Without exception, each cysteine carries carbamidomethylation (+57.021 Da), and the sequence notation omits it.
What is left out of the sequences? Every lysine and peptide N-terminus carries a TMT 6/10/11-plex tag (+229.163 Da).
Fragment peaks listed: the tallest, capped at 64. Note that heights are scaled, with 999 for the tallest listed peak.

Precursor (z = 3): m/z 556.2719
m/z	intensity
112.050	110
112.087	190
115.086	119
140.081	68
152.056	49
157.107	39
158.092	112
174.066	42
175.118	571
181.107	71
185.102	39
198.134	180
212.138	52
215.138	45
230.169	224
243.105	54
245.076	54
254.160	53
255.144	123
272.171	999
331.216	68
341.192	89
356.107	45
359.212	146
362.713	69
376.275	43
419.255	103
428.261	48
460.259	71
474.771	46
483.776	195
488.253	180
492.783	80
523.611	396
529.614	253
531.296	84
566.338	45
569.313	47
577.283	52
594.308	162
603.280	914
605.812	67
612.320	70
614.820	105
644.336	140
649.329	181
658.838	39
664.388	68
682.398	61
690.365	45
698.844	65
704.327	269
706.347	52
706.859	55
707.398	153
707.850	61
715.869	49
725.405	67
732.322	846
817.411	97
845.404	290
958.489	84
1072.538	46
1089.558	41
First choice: EEDEILNRS[+79.9663]PR
Certainty: 0.99
Modifications: phosphorylation on S9
Precursor error: +0.7 ppm
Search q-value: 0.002
Protein: Calnexin (CANX, P27824)
Measured neutral mass: 1665.794 Da
Specificity: one end was not made by the enzyme
Residues the ladder does not order: none
Fragment matches:
* 175.12 = y1
* 272.17 = y2
* 359.21 = b1
* 488.25 = b2
* 603.28 = b3
* 732.32 = b4
* 845.40 = b5
* 958.49 = b6
* 1072.54 = b7
* 614.82 = b8(2+)
* 157.11 = y1-H2O
* 158.09 = y1-NH3
* 254.16 = y2-H2O
* 255.14 = y2-NH3
* 341.19 = y3-H3PO4
* 362.71 = y6-H3PO4(2+)
* 419.26 = y7-H3PO4(2+)
* 483.78 = y8-H3PO4(2+)
* 605.81 = b8-H2O(2+)
* 649.33 = b9-H3PO4(2+)
* 331.22 = a1
* 460.26 = a2
* 704.33 = a4
* 817.41 = a5
* 523.61 = p-H3PO4(3+)
* 245.08 = internal ED
* 112.09 = imm R-NH3
* 230.17 = tag ion

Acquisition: Species: Homo sapiens. Protein cleavage by trypsin. The spectra were recorded on Q Exactive.